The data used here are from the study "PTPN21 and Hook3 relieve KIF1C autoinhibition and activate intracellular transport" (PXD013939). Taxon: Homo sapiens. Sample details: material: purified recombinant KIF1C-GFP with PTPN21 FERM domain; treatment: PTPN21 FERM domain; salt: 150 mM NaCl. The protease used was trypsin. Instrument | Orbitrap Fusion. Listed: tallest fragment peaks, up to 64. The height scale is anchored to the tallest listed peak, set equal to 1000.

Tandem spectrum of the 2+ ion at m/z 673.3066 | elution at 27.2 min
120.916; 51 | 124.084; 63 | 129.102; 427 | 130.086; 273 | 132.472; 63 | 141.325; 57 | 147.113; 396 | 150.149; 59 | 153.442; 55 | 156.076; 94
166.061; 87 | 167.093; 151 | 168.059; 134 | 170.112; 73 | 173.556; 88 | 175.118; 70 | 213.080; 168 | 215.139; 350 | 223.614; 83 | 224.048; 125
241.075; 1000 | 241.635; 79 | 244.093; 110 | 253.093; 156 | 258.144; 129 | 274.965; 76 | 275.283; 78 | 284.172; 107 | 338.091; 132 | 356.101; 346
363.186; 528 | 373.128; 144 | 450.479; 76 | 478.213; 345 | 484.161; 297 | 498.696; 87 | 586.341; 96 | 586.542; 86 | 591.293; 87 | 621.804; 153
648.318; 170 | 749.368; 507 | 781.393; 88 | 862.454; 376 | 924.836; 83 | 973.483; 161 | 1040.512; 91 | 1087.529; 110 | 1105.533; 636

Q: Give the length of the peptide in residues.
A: The peptide has 12 residues.

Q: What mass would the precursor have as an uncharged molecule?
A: (m/z − 1.00728) × 2 = 1344.599 Da.

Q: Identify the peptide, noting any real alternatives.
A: {"CHDQLTGLDSEK": "high, 99%"}

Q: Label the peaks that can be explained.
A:
129.102 → y_1-H2O
130.086 → y_1-NH3
147.113 → y_1
213.080 → a_2
215.139 → LT internal
241.075 → b_2
244.093 → DQ internal
253.093 → HD internal
258.144 → y_2-H2O
338.091 → b_3-H2O
356.101 → b_3
363.186 → y_3
478.213 → y_4
484.161 → b_4
591.293 → y_5
621.804 → y_11++
648.318 → y_6
749.368 → y_7
862.454 → y_8
973.483 → y_9-NH3
1087.529 → y_10-H2O
1105.533 → y_10

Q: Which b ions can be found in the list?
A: b2, b3 and b4.